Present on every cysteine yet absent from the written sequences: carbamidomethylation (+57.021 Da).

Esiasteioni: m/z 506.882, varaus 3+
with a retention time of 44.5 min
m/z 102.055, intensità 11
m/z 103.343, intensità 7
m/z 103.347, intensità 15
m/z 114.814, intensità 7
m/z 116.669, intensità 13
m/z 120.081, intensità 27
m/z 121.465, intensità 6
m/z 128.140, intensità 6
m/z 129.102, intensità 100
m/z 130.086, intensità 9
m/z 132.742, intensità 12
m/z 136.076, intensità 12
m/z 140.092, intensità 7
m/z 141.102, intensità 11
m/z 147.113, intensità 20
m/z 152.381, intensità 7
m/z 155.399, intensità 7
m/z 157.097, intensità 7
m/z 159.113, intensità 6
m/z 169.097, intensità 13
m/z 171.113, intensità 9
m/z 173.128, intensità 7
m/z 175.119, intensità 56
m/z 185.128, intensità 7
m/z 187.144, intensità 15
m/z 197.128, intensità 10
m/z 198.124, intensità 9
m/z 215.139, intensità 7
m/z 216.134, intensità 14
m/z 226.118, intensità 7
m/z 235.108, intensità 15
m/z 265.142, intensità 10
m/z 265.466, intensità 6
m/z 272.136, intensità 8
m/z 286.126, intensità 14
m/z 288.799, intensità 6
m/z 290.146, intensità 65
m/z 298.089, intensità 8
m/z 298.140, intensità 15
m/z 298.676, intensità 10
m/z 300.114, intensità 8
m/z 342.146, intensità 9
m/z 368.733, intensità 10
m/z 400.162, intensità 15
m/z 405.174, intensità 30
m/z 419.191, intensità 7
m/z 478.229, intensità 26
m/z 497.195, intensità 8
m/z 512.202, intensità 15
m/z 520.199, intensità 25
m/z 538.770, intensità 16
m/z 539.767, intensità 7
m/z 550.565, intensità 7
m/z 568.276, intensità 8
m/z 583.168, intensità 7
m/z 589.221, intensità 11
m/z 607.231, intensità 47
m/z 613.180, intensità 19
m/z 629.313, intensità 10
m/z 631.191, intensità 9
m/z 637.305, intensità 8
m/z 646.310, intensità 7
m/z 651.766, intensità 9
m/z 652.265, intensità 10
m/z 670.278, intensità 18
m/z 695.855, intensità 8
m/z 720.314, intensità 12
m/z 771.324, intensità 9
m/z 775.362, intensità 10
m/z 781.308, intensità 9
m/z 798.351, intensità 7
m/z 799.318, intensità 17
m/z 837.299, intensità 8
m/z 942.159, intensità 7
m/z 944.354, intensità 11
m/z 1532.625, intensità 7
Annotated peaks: [(120.08, "imm F"), (175.12, "y1"), (198.12, "b2-H2O"), (216.13, "b2"), (272.14, "y2-H2O"), (290.15, "y2"), (400.16, "b7++"), (405.17, "y3"), (478.23, "b4"), (512.20, "y9-H2O++"), (520.20, "y4"), (589.22, "y5-H2O"), (607.23, "y5"), (720.31, "y6"), (771.32, "a7"), (781.31, "b7-H2O"), (799.32, "b7"), (944.35, "y8")]
Sequence: SKDFPAEISDDDR and an aluminium ion in place of three protons (+23.958 Da), position not fixed by the fragments, probability 0.90
Source protein: Uncharacterized protein (AWC38_SpisGene4534, A0A2B4SQ90) | Neutral mass: 1517.624 Da

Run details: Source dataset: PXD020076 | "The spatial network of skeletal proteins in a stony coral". Material from Stylophora pistillata was analysed. Experimental condition: material: skeleton (cleaned skeletal powder); treatment: BS3 cross-linking; extract: EDTA-soluble skeletal organic matrix. For digestion, trypsin was used. Acquisition was done on Q Exactive HF.